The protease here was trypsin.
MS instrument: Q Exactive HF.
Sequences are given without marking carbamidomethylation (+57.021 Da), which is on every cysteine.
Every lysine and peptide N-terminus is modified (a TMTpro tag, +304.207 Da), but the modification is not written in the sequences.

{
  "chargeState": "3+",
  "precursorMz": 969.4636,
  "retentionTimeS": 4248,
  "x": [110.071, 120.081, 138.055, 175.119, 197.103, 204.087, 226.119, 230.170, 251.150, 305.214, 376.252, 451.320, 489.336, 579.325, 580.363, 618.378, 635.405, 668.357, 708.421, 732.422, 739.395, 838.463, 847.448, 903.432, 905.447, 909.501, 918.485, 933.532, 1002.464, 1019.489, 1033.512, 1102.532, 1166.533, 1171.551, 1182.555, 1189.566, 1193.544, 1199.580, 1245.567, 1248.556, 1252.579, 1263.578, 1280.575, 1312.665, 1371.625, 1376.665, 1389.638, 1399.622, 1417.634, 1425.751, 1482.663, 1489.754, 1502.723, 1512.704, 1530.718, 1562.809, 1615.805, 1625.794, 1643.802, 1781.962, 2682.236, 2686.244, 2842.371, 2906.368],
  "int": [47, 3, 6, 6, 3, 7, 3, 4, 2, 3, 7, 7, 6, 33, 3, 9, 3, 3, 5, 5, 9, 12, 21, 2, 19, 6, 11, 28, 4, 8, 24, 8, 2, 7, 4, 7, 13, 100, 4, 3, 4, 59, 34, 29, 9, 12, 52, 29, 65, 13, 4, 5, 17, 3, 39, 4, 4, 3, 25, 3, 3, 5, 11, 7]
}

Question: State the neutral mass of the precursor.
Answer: It comes to 2905.369 Da, via (m/z − 1.00728) × 3.

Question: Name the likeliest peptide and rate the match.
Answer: ALENDADCSHLLPM[Oxidation]NPNDGSLFR
How sure: 99%
Alternative assignments: n/a

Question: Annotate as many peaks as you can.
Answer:
* 110.071 = H immonium
* 120.081 = F immonium
* 175.119 = y1
* 251.150 = internal HL
* 305.214 = tag ion
* 376.252 = b1
* 489.336 = b2
* 579.325 = y5
* 618.378 = b3
* 732.422 = b4
* 847.448 = b5
* 905.447 = y8
* 918.485 = b6
* 1002.464 = y9-NH3
* 1019.489 = y9
* 1033.512 = b7
* 1102.532 = y10-CH4SO
* 1166.533 = y10
* 1193.544 = b8
* 1199.580 = y11-CH4SO
* 1245.567 = y11-H2O
* 1252.579 = a9
* 1263.578 = y11
* 1280.575 = b9
* 1312.665 = y12-CH4SO
* 1376.665 = y12
* 1389.638 = a10
* 1399.622 = b10-H2O
* 1417.634 = b10
* 1425.751 = y13-CH4SO
* 1489.754 = y13
* 1502.723 = a11
* 1512.704 = b11-H2O
* 1530.718 = b11
* 1562.809 = y14-CH4SO
* 1615.805 = a12
* 1625.794 = b12-H2O
* 1643.802 = b12
* 2906.368 = precursor

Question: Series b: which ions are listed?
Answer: b1, b2, b3, b4, b5, b6, b7, b8, b9, b10, b11 and b12.

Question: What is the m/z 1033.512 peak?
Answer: m/z: 1033.512 | Ion: b7 | Description: the first 7 residues (ALENDAD), charge 1+